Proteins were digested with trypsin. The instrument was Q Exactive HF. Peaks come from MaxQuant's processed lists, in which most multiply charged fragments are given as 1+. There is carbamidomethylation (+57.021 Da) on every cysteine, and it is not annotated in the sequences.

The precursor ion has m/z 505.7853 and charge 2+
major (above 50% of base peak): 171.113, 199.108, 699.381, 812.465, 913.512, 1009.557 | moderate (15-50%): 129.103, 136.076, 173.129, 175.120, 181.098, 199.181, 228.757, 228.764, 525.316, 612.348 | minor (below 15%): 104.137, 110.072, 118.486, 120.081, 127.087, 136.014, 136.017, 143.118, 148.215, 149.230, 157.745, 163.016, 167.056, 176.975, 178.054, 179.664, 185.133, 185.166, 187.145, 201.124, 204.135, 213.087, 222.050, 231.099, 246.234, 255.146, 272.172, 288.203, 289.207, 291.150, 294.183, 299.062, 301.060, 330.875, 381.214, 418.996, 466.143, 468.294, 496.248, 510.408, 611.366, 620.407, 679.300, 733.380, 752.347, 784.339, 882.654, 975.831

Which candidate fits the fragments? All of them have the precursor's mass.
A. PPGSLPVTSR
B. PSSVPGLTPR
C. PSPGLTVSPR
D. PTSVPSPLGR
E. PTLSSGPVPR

E
Per candidate, the matched b and y ions number 2 for A, 3 for B, 3 for C, 4 for D and 9 for E.

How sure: secure, 99%
Annotation: y1+ at 175.120; y2+ at 272.172; y4+ at 468.294; y5+ at 525.316; y6+ at 612.348; y7+ at 699.381; y8+ at 812.465; y9+ at 913.512; b2+ at 199.108; y2-NH3+ at 255.146; b2-H2O+ at 181.098; b3-H2O+ at 294.183; b4-H2O+ at 381.214; a2+ at 171.113; int LS-CO at 173.129; int LS at 201.124